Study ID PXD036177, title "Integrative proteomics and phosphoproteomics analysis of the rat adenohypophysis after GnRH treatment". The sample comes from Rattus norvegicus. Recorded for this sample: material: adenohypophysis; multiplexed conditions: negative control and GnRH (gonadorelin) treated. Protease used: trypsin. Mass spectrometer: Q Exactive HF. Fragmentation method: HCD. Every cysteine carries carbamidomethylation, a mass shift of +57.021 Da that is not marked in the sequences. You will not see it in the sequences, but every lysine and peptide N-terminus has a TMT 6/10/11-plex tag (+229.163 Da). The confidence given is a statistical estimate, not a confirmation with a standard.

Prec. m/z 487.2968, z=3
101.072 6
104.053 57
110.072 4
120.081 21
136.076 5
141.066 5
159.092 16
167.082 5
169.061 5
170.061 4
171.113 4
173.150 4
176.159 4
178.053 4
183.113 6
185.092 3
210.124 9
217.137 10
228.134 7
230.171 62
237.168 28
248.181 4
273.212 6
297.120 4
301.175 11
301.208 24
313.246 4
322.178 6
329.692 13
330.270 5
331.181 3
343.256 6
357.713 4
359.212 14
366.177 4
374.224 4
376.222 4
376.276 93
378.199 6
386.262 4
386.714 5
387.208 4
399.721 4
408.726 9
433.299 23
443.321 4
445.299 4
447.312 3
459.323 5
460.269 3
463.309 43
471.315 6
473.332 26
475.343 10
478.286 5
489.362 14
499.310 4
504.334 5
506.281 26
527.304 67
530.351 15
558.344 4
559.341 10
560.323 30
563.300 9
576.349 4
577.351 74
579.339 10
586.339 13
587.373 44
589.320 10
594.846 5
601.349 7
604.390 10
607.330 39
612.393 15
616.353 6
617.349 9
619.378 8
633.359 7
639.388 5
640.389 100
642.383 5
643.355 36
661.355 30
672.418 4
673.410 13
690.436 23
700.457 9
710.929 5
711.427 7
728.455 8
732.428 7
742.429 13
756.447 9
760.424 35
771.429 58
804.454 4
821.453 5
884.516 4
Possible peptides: {"LCGTVLGGPK": "99%"}
PTMs: only the fixed ones; Chemical formula: C59[13C]8H116N14[15N]2O17S; Monoisotopic mass: 1458.8634 Da; Matched intensity: 25%; Cleavages seen: 7 of 9; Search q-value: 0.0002; Neutral mass: 1458.869 Da
Annotated peaks: {"internal LGG": 228.134, "intact tag": 230.171, "y2++": 237.168, "b1": 343.256, "y1": 376.276, "y2": 473.332, "y3": 530.351, "y4": 587.373, "a4": 633.359, "b4": 661.355, "y5": 700.457, "a5": 732.428, "b5": 760.424}